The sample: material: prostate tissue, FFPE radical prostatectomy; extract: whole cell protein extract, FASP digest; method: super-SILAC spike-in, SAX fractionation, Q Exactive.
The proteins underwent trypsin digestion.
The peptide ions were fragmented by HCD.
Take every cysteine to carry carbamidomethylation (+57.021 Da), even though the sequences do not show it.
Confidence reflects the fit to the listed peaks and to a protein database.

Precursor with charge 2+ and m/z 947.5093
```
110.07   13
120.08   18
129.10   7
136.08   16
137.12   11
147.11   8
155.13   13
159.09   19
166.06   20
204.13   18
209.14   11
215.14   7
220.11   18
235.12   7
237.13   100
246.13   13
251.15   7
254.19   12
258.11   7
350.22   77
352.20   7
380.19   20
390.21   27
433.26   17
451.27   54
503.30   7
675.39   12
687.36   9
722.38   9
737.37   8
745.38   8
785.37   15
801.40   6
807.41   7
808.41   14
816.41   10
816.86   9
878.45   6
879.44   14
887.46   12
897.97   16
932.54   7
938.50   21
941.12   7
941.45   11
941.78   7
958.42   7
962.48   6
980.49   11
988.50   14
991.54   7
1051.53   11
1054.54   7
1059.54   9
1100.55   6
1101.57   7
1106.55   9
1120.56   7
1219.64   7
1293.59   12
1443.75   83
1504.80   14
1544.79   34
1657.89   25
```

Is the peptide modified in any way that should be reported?
Yes. Modification(s): deamidation on N12.

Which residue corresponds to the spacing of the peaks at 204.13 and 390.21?
The spacing of 186.08 matches tryptophan (W), whose residue mass is 186.08.

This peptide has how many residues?
Its length is 17 residues.

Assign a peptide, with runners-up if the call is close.
VHLTPEEKTAVN(+0.98)ALWGK
Confidence: confident

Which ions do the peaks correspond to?
b2	237.13
y13	1443.75
b3	350.22
b4	451.27
y14	1544.79
y3	390.21
y15	1657.89
prec-H2O²⁺	938.50
Imm-W	159.09
y2	204.13
b4-H2O	433.26
y16²⁺	897.97
b14	1504.80
Imm-H	110.07
a2	209.14
y13²⁺	722.38
b13-H2O²⁺	687.36
y1	147.11
y1-H2O	129.10
int. LT	215.14
int. HL	251.15
int. HLT	352.20
y4	503.30

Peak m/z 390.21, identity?
m/z 390.21: y3, the last 3 residues (WGK), charge 1+.